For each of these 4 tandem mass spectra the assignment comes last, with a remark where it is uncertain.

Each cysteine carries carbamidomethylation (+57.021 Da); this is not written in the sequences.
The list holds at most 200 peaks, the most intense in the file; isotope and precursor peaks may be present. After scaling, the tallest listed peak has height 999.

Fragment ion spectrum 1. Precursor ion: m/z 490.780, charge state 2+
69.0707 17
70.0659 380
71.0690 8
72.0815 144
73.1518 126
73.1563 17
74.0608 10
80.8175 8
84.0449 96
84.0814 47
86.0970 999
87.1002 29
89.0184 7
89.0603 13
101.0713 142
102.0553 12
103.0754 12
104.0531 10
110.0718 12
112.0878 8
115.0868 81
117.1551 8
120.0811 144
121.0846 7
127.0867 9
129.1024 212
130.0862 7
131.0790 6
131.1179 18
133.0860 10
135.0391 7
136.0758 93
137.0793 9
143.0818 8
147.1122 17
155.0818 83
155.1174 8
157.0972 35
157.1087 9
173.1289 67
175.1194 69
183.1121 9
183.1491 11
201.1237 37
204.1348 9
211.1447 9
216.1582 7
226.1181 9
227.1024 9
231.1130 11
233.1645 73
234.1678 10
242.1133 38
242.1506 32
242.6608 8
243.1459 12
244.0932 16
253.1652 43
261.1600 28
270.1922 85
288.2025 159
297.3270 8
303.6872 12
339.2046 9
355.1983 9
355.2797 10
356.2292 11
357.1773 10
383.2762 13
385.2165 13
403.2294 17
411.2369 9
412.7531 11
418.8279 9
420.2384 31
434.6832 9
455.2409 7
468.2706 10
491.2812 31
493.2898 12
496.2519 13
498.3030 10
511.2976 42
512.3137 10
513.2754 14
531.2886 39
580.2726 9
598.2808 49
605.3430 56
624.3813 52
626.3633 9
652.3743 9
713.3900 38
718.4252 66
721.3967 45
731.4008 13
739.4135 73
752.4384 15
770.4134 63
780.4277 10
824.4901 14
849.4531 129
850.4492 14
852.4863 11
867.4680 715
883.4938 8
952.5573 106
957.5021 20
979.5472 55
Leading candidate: no peptide assigned
Observed mass: 979.545 Da

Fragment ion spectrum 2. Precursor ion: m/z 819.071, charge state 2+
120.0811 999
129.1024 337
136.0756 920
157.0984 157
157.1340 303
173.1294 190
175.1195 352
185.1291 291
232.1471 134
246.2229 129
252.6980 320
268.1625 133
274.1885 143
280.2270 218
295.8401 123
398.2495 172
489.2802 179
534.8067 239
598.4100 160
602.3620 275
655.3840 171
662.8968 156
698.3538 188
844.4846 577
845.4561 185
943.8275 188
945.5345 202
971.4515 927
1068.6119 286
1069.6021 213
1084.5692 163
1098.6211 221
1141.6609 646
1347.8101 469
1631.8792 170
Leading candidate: none found
Observed mass: 1636.127 Da

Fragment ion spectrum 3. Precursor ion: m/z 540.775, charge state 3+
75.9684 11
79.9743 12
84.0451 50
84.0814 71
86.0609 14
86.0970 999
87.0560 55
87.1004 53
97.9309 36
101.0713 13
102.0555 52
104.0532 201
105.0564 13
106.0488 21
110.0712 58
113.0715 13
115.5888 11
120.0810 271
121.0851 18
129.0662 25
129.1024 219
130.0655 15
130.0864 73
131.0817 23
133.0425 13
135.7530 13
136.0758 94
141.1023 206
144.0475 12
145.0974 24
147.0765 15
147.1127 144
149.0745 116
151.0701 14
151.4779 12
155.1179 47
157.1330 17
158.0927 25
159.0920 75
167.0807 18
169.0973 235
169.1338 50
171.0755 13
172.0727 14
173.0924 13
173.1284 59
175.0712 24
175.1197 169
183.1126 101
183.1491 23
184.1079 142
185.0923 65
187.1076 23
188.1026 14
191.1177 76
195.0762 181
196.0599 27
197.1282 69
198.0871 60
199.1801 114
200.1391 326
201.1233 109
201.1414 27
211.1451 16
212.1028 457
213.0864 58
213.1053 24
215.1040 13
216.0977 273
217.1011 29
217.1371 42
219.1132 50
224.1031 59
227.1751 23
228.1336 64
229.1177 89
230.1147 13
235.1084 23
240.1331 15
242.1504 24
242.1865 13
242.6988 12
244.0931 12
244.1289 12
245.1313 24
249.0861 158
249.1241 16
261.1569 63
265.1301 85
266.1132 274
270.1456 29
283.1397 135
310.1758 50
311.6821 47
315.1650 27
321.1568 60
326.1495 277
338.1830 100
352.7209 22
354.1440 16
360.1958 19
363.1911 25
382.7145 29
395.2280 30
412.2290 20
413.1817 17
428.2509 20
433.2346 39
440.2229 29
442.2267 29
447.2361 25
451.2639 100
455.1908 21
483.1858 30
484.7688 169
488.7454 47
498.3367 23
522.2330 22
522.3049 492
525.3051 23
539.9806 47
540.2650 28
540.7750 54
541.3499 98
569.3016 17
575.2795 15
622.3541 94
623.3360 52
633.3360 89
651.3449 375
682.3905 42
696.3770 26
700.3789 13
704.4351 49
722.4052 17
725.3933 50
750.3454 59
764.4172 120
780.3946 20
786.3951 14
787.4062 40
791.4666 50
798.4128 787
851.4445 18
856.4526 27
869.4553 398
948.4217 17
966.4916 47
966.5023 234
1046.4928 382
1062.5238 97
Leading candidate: no peptide assigned
Observed mass: 1619.303 Da

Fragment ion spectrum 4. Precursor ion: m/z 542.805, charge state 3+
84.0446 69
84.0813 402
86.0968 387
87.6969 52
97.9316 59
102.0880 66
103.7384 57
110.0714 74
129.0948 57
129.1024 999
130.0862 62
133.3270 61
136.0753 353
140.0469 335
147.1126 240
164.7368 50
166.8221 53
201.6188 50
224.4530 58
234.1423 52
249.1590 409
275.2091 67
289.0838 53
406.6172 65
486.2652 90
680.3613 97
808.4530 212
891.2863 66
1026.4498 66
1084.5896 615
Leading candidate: no reliable match
Observed mass: 1625.393 Da

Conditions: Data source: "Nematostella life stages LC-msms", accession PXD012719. The sample analysed here came from Nematostella vectensis. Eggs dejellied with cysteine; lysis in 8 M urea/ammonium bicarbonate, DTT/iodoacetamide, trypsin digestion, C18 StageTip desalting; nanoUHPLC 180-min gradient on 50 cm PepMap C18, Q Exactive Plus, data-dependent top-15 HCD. Protein digestion was performed with trypsin. The software merged each recognised isotope cluster into one peak at charge 1.